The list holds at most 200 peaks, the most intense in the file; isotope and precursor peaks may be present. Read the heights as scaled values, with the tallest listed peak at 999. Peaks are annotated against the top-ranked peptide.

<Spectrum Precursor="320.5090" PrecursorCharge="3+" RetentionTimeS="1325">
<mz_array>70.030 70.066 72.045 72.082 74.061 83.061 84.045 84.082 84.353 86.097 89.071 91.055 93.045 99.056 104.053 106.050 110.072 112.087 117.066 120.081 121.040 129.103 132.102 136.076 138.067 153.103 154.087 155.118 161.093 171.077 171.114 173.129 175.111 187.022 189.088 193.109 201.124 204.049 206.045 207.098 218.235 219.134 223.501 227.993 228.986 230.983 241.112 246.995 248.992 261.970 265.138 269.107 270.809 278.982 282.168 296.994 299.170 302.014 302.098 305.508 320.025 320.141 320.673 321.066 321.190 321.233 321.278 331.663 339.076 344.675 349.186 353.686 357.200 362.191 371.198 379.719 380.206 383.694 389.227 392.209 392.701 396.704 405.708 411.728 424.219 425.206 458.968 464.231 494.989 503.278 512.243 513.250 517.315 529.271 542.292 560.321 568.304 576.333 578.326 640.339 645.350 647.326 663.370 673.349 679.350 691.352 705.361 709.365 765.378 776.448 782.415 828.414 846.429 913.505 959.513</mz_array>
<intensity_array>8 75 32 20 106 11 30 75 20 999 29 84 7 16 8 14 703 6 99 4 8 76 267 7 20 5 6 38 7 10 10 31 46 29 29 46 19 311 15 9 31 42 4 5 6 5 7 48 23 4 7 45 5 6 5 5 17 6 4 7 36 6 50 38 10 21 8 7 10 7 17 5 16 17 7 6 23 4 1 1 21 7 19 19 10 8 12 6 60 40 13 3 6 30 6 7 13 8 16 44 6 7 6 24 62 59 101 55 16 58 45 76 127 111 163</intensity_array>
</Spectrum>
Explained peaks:
74.061: imm(T)
84.082: imm(K-NH3)
86.097: imm(L/I)
104.053: imm(M)
110.072: imm(H)
112.087: imm(R-NH3)
132.102: y1+
161.093: TS-CO internal
171.077: TS-H2O internal
189.088: TS internal
201.124: y2-H2O+
219.134: y2+
241.112: a2+
269.107: b2+
362.191: b6-H2O++
371.198: b6++
405.708: b7-H2O++
411.728: y7++
425.206: b3+
503.278: MRSK internal
512.243: b4+
513.250: b4+ isotope
640.339: b5+
828.414: b7+
959.513: precursor+
Best match: HMRSKTSL
Chance of being right: 0.99
Modifications: none
Elemental formula: C39H70N14O12S
Monoisotopic mass: 958.5018 Da
Error: +3.5 ppm
Share of listed intensity explained: 53%
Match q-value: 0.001
Source protein: E3 ubiquitin-protein ligase NEDD4-like (NEDD4L, Q96PU5)
Location: 535-542
Protein's organism: Homo sapiens
Precursor neutral mass: 958.505 Da
Order not shown by the fragments: none

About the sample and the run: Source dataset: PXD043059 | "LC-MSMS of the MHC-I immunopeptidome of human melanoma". The biological source of the sample is Homo sapiens. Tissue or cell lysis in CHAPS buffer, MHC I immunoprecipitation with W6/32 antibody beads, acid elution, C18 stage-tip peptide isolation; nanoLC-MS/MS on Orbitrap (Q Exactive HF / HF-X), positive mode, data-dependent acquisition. Experimental condition: extract: MHC class I immunoprecipitated peptides. The peptides under study were measured in the absence of a protease digestion step.